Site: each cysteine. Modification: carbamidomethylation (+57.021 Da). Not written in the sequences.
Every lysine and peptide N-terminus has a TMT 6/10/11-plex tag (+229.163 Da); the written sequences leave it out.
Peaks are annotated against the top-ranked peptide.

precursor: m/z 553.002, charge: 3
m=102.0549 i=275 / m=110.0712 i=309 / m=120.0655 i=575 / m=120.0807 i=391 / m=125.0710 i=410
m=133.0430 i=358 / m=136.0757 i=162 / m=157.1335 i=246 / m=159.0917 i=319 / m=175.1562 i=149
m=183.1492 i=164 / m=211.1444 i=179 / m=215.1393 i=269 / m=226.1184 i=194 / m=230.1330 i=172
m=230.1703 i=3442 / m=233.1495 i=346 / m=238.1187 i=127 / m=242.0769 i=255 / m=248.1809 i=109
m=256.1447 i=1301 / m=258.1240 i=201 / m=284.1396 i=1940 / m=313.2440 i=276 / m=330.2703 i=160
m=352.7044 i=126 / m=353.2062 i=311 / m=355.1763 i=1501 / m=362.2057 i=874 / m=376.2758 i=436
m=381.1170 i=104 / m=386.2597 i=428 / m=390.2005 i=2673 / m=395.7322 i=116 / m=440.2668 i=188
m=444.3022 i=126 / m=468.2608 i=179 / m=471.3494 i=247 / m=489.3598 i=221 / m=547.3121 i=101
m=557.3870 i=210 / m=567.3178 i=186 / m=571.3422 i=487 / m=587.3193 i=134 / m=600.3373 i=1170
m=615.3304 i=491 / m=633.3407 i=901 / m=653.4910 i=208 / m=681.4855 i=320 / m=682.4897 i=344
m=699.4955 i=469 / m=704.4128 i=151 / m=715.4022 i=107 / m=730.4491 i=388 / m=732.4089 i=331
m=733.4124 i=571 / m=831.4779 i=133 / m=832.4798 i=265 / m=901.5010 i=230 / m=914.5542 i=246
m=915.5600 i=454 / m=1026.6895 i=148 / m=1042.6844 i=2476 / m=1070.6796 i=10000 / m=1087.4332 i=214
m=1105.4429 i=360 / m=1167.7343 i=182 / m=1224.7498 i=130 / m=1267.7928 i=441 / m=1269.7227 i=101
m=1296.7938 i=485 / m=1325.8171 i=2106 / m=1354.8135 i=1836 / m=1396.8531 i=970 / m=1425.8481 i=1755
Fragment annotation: 120.07 (y1), 233.15 (y2), 587.32 (y5), 1267.79 (y9), 390.20 (b1), 600.34 (b3), 1070.68 (b5), 1167.73 (b6), 102.05 (y1-H2O), 215.14 (y2-H2O), 704.41 (b8-NH3++), 362.21 (a1), 1042.68 (a5), 355.18 (internal PWA), 468.26 (internal PWAL), 681.49 (internal PLLK), 133.04 (immonium C(cam)), 159.09 (immonium W), 230.17 (tag ion)
Candidate sequences:
1. CPLLKPWALT [99%]
Modified residues: only the fixed ones; Monoisotopic mass: 1655.9839 Da; Explained intensity: 52%; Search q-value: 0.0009; From protein: Fructose-bisphosphate aldolase A (ALDOA, P04075); Position in protein: 290-299; Species: Homo sapiens; Measured neutral mass: 1655.984 Da

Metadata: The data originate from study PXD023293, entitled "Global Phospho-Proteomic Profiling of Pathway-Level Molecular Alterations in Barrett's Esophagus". Source species: Homo sapiens. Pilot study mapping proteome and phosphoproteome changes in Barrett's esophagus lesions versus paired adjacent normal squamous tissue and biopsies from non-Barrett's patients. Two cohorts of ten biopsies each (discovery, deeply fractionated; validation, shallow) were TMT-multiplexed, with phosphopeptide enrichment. The sample was digested using trypsin. Spectrometer: Q Exactive HF-X. The software merged each recognised isotope cluster into one peak at charge 1.